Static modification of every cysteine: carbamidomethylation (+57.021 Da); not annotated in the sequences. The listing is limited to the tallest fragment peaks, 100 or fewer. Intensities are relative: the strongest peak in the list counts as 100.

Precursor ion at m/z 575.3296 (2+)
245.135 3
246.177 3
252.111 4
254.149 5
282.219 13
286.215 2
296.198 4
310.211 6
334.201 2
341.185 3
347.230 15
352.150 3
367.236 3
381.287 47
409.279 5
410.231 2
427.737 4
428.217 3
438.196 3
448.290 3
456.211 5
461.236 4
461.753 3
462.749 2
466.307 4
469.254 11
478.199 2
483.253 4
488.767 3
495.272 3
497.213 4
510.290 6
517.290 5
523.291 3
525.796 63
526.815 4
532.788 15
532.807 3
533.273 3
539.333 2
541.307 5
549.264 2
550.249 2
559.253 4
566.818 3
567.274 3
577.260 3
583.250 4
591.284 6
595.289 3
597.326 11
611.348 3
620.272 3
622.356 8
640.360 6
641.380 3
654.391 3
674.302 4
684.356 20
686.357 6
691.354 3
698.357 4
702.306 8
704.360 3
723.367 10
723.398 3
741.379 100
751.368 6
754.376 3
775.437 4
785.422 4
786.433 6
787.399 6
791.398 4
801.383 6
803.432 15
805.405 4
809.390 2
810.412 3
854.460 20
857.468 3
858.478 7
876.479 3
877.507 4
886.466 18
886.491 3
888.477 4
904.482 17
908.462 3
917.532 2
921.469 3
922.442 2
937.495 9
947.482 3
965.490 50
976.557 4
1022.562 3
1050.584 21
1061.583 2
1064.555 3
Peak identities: y2+ = 246.177; T[Dehydrated]LG internal = 254.149; b3+ = 296.198; LT[Dehydrated]L internal = 310.211; T[Dehydrated]LGS internal = 341.185; y3+ = 347.230; SYT internal = 352.150; LT[Dehydrated]LG internal = 367.236; a4+ = 381.287; b4+ = 409.279; y8++ = 427.737; b5-H2O+ = 448.290; b5+ = 466.307; y9++ = 469.254; y4+ = 510.290; y10-NH3++ = 517.290; y10++ = 525.796; precursor-NH3++ = 566.818; y5+ = 597.326; b7-H2O+ = 622.356; b7+ = 640.360; y6+ = 684.356; y7-H2O+ = 723.367; y7+ = 741.379; a8+ = 775.437; b8-H2O+ = 785.422; b8+ = 803.432; y8+ = 854.460; a9+ = 876.479; b9-H2O+ = 886.466; b9+ = 904.482; y9+ = 937.495; y10+ = 1050.584
Possible sequences:
  VLT[Dehydrated]LGSSYTVK 65%
  VIT[Dehydrated]LGSSYTVK 25%
Mass alone cannot separate the I and L versions.
Neutral mass: 1148.645 Da

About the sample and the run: Derived from Adineta vaga. Sample details: material: whole animal soluble protein extract. enzyme=trypsin. Note that the instrument was timsTOF Pro.